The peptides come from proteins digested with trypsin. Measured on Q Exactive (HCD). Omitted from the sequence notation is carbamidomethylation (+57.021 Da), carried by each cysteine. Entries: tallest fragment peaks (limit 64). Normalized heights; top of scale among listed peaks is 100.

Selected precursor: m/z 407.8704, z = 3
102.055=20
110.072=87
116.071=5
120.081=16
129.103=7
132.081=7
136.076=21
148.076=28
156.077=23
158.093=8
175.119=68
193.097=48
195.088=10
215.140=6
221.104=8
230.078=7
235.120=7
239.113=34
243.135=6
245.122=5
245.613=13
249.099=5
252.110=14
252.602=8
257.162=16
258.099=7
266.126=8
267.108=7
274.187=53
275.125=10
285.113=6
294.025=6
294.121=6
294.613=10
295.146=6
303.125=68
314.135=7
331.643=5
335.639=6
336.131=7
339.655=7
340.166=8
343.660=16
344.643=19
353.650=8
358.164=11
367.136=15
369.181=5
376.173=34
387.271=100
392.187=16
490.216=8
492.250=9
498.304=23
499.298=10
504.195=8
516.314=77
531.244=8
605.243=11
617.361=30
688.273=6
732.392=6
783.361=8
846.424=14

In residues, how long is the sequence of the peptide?
10 amino acid residues.

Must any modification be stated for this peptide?
No modification to report.

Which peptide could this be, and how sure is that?
THHNDTELVR
Est. probability: 99%

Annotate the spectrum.
102.055 = immonium E; 110.072 = immonium H; 158.093 = y1-NH3; 175.119 = y1; 215.140 = int(EL-CO); 221.104 = b2-H2O; 230.078 = int(ND); 239.113 = b2; 243.135 = int(EL); 245.613 = b4(2+); 252.110 = int(HN); 257.162 = y2-NH3; 274.187 = y2; 275.125 = int(HH); 294.121 = b5-H2O(2+); 294.613 = b5-NH3(2+); 303.125 = b5(2+); 344.643 = b6-H2O(2+); 353.650 = b6(2+); 358.164 = b3-H2O; 367.136 = int(HND); 376.173 = b3; 387.271 = y3; 490.216 = b4; 492.250 = y8(2+); 498.304 = y4-H2O; 504.195 = int(HHND); 516.314 = y4; 605.243 = b5; 617.361 = y5; 688.273 = b6-H2O; 732.392 = y6; 846.424 = y7

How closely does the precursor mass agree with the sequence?
Since the calculated m/z is 407.8705, the error works out to -0.3 ppm.

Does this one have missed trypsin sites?
Missed cleavages: none.